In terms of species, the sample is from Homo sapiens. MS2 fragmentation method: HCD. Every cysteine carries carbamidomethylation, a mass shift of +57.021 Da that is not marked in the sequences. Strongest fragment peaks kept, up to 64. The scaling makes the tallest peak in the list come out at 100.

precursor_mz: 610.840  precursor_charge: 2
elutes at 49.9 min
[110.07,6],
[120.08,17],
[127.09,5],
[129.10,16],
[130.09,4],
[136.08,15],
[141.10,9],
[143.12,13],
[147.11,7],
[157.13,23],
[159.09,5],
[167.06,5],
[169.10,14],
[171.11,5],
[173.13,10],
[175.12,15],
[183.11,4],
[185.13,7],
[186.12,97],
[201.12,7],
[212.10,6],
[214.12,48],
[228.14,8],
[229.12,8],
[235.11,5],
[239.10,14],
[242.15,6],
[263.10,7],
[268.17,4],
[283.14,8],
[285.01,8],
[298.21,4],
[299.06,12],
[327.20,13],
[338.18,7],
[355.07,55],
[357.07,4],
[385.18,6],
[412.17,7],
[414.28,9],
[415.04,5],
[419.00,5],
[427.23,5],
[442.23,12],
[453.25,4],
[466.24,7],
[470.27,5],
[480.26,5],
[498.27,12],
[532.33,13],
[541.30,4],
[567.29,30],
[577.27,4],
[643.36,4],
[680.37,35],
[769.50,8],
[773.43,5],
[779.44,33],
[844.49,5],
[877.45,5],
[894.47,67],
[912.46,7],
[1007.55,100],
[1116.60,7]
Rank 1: NVLDVLTQYR - high
Modifications: none; Formula: C54H89N15O17; Calculated monoisotopic mass: 1219.6561 Da; Stretches of unproven order: N1-V2
Peak labels: 136.08: Y immonium, 175.12: y1, 186.12: a2, 201.12: internal LD-CO, 214.12: b2, 229.12: internal LD, 327.20: b3, 338.18: y2, 442.23: b4, 466.24: y3, 541.30: b5, 567.29: y4, 680.37: y5, 779.44: y6, 877.45: y7-NH3, 894.47: y7, 1007.55: y8